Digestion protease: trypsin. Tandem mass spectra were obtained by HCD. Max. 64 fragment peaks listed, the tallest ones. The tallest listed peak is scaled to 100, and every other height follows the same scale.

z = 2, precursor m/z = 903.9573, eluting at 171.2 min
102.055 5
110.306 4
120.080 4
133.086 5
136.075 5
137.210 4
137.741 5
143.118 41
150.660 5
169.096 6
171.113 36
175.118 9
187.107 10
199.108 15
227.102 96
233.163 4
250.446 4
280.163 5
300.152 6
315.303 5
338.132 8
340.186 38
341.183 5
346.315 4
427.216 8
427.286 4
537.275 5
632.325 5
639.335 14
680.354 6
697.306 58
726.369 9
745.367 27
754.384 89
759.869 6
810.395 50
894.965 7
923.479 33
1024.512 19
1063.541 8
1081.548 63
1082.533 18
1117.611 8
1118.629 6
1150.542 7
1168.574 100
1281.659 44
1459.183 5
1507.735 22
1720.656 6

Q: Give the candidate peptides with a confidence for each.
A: GLEPELSGTLIC[Carbamidomethyl]TNFR [confident]

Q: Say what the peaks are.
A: 1168.574: y10, 227.102: internal EP, 754.384: y13^2, 1081.548: y9, 697.306: y5, 810.395: y6, 1281.659: y11, 143.118: a2, 340.186: internal LEP, 171.113: b2, 923.479: y7, 745.367: y13-H2O^2, 1507.735: y13, 1024.512: y8, 199.108: internal EP-CO, 639.335: b6, 726.369: b7, 175.118: y1, 427.216: internal PELS, 1063.541: y9-H2O, 894.965: p-H2O^2, 300.152: b3, 632.325: y11-H2O^2, 537.275: y4, 102.055: immonium E, 120.080: immonium F

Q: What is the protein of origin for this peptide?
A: Myotubularin-related protein 11 (MTMR11, A4FU01), residues 61 to 76.

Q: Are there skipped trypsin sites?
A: Count: 0.

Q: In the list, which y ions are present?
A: y1, y4, y5, y6, y7, y8, y9, y10, y11 and y13.

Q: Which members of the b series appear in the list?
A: b2, b3, b6 and b7.